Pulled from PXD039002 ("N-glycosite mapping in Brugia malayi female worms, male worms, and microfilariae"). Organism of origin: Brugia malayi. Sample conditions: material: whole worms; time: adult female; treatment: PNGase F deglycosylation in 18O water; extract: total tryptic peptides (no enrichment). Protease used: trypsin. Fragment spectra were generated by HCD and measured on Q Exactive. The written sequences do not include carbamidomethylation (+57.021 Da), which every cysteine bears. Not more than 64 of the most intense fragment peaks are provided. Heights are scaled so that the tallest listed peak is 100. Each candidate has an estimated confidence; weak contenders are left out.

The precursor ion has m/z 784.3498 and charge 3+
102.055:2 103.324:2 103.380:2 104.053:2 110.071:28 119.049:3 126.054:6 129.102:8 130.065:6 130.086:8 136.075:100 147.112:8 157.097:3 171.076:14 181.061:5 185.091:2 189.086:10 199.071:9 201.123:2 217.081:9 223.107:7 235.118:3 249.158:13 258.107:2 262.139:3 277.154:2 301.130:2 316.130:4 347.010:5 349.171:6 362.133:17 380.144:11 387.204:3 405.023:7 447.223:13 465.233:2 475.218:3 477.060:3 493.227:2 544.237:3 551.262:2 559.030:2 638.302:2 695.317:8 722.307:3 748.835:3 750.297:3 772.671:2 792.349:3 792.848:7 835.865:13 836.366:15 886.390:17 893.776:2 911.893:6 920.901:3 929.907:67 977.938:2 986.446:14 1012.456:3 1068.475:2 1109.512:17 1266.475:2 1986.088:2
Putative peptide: ESYISTSSSYHPSMVGSTTSDK
Confidence: very high
Modifications: none
Chemical formula: C98H151N25O40S
Calculated mass: 2350.0271 Da
Precursor error: +0.2 ppm
Precursor neutral mass: 2350.028 Da
Residues the ladder does not order: E1-S2, S9-H11, S13-V15
Annotated peaks:
102.055 2 a1
103.324 2 ?
103.380 2 ?
104.053 2 imm M
110.071 28 imm H
119.049 3 ?
126.054 6 ?
129.102 8 y1-18
130.065 6 ?
130.086 8 y1-17
136.075 100 imm Y
147.112 8 y1
157.097 3 internal-VG
171.076 14 ?
181.061 5 ?
185.091 2 internal-PS
189.086 10 a2
199.071 9 b2-18
201.123 2 internal-IS
217.081 9 b2
223.107 7 ?
235.118 3 internal-HP
249.158 13 internal-YI-28
258.107 2 ?
262.139 3 y2
277.154 2 internal-YI
301.130 2 internal-YH
316.130 4 internal-PSM
347.010 5 ?
349.171 6 y3
362.133 17 b3-18
380.144 11 b3
387.204 3 ?
405.023 7 ?
447.223 13 ?
465.233 2 a4
475.218 3 b4-18
477.060 3 ?
493.227 2 b4
544.237 3 ?
551.262 2 y5
559.030 2 ?
638.302 2 y6
695.317 8 y7
722.307 3 ?
748.835 3 y14^2
750.297 3 ?
772.671 2 ?
792.349 3 y15^2
792.848 7 ?
835.865 13 y16^2
836.366 15 y16^2 M+1
886.390 17 y17^2
893.776 2 ?
911.893 6 ?
920.901 3 y18-18^2
929.907 67 y18^2
977.938 2 y19-17^2
986.446 14 y19^2
1012.456 3 y10
1068.475 2 ?
1109.512 17 y11
1266.475 2 ?
1986.088 2 ?